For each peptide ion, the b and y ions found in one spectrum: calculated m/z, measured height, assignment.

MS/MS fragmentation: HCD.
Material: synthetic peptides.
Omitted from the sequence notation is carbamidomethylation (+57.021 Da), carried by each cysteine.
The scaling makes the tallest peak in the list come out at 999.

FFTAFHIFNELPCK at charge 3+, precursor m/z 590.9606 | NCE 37
404.196  999 y3
307.143  260 y2
907.434  180 y7
517.280  100 y4
579.292  100 y9^2
1020.518  100 y8
295.144  90 b2
147.113  70 y1
760.366  60 y6
738.869  40 y12^2
1157.577  40 y9
646.323  30 y5
652.826  20 y10^2
864.440  20 b7
396.192  10 b3
751.356  10 b6
1304.646  10 y10

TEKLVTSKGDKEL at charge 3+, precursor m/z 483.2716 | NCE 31
609.359  999 y11^2
561.288  500 y5
231.098  370 b2
439.235  310 y8^2
545.311  310 y10^2
488.769  200 y9^2
132.102  180 y1
472.277  180 b4
689.383  170 y6
877.463  170 y8
976.531  160 y9
571.345  130 b5
658.856  130 b12^2
388.711  120 y7^2
345.195  100 y6^2
1089.615  100 y10
776.415  80 y7
594.335  70 b11^2

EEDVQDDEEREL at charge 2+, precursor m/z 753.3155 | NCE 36
1033.443  999 y8
905.385  959 y7
790.358  669 y6
675.331  559 y5
546.288  400 y4
1247.539  330 y10
374.119  310 b3
417.246  310 y3
1132.512  290 y9
259.092  150 b2
473.188  40 b4
132.102  30 y1
1376.581  20 y11
261.145  10 y2
1245.487  10 b10

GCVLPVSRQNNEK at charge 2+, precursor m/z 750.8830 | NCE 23
1071.554  999 y9
317.128  709 b3
536.281  360 y9^2
430.212  250 b4
592.823  230 y10^2
677.830  160 b12^2
218.059  150 b2
642.357  100 y11^2
1184.638  100 y10
147.113  60 y1
875.433  50 y7
1111.568  50 b10
1354.653  50 b12
632.300  40 y5
276.155  30 y2

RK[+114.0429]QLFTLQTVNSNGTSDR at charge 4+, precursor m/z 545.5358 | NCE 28
535.247  999 y5
377.178  839 y3
850.365  749 y8
615.851  669 b9^2
565.327  539 b8^2
640.389  430 b4
736.322  400 y7
649.290  390 y6
478.226  380 y4
787.457  370 b5
444.756  350 b6^2
888.505  340 b6
501.298  330 b7^2
527.305  280 b3
175.119  230 y1
1001.589  230 b7
665.385  220 b10^2
722.407  180 b11^2
394.232  160 b5^2
320.698  150 b4^2
290.146  90 y2
1129.648  90 b8
765.923  80 b12^2
949.433  80 y9
1050.481  70 y10
264.156  50 b3^2

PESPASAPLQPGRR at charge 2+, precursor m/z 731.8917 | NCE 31
618.844  999 y12^2
575.328  240 y11^2
175.119  180 y1
314.135  150 b3
227.103  100 b2
823.490  90 y7
485.294  80 y4
1288.664  80 b13
1149.649  70 y11
640.294  60 b7
683.365  50 y13^2
894.527  20 y8
978.489  20 b10
981.559  20 y9
491.283  10 y9^2

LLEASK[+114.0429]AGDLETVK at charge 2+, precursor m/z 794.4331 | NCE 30
832.441  999 y8
761.404  879 y7
227.175  709 b2
1161.611  609 y10
1232.648  500 y11
1074.579  380 y9
356.218  360 b3
737.891  350 y13^2
1361.691  320 y12
681.349  270 y12^2
589.356  250 y5
581.309  230 y10^2
347.229  220 y3
616.828  190 y11^2
147.113  180 y1
246.181  160 y2
427.255  130 b4
704.383  120 y6
476.271  110 y4
827.462  110 b7
756.425  100 b6
537.793  90 y9^2
999.511  60 b9
514.287  50 b5
1241.637  40 b11
1112.595  30 b10
1342.685  30 b12

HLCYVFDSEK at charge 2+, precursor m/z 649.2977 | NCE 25
251.150  999 b2
1047.445  999 y8
1160.529  390 y9
363.187  310 y3
935.408  240 b7
887.415  180 y7
147.113  160 y1
673.313  160 b5
625.283  130 y5
1151.483  110 b9
411.181  90 b3
478.214  80 y4
724.351  80 y6
820.381  70 b6
574.244  60 b4
1022.440  60 b8
276.155  50 y2
580.768  40 y9^2

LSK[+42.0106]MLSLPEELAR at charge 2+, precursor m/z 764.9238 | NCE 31
714.378  999 y6
914.494  939 y8
1027.578  769 y9
1158.619  609 y10
827.462  320 y7
371.229  260 b3
502.269  160 b4
488.283  70 y4
175.119  60 y1
359.240  50 y3
1328.724  50 y11
246.156  40 y2
615.353  40 b5
702.385  30 b6
201.123  20 b2
1415.756  20 y12
617.325  10 y5